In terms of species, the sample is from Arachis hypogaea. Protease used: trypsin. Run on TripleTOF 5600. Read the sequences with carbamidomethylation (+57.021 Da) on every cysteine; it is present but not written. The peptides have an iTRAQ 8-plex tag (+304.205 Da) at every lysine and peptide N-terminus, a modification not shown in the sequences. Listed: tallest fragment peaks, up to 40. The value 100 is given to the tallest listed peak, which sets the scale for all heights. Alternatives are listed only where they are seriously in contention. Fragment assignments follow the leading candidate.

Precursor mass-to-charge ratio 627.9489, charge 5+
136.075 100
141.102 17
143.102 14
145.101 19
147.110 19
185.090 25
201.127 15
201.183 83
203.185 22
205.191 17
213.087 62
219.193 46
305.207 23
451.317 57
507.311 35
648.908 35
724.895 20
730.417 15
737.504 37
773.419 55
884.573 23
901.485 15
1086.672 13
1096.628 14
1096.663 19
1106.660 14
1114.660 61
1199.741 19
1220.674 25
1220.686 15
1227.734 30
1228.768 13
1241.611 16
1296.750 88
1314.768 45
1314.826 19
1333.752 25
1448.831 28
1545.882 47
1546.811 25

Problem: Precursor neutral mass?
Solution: 3134.708 Da, the result of (m/z minus 1.00728) times 5.

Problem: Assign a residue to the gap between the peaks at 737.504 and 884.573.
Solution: The match is phenylalanine (F): gap 147.069, residue mass 147.068.

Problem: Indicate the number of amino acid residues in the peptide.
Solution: It contains 18 residues.

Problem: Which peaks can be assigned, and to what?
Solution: 136.075 is imm. Y, 305.207 is cleaved tag, 451.317 is y1, 507.311 is b3^2, 724.895 is y9^2, 730.417 is b7-18^2, 737.504 is b1, 773.419 is y10^2, 884.573 is b2, 1086.672 is a4, 1096.663 is b4-18, 1106.660 is y6, 1114.660 is b4, 1199.741 is a5, 1220.686 is y7, 1227.734 is b5, 1296.750 is b6-18, 1314.768 is b6, 1333.752 is y8

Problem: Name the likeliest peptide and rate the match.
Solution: KFETLSYLPDLNEEQLRK (99%)